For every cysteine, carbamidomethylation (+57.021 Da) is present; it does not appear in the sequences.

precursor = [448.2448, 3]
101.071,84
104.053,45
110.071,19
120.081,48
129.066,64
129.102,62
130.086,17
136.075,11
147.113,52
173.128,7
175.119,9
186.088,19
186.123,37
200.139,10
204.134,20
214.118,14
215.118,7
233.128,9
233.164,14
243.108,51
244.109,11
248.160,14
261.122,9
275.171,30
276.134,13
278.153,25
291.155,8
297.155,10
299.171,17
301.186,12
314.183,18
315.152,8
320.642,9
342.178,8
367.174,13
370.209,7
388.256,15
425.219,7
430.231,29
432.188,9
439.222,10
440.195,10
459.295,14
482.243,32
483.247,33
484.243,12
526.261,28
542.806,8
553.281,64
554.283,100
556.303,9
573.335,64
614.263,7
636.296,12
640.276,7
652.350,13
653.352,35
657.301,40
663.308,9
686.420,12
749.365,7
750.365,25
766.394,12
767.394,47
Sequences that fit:
- AKDPNMINALAGK (99%)
Calculated mass: 1341.7075 Da; Precursor mass error: +3.8 ppm; Share of listed intensity explained: 34%; Bonds covered: 9 of 12
Assignments: imm M 104.053, y1-H2O 129.102, y1-NH3 130.086, y1 147.113, y2-H2O 186.123, b2 200.139, y2 204.134, y3 275.171, b3-H2O 297.155, INA internal 299.171, b6-NH3++ 320.642, NALA internal 370.209, y4 388.256, y5 459.295, b5 526.261, y6-NH3 556.303, y6 573.335, b6-NH3 640.276, b6 657.301, y7 686.420
Likely co-fragmented peptide: GANVAGFMK (2+, m/z 447.73): b2 129.066, b3 243.108, y2 278.153, b4 342.178, y3 425.219, y4 482.243, y5 553.281, y6 652.350, y7 766.394

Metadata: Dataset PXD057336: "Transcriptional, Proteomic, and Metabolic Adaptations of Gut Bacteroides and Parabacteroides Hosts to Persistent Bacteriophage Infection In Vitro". The digest was prepared with trypsin. Mass spectrometer: Orbitrap Exploris 480. Fragmentation method: HCD.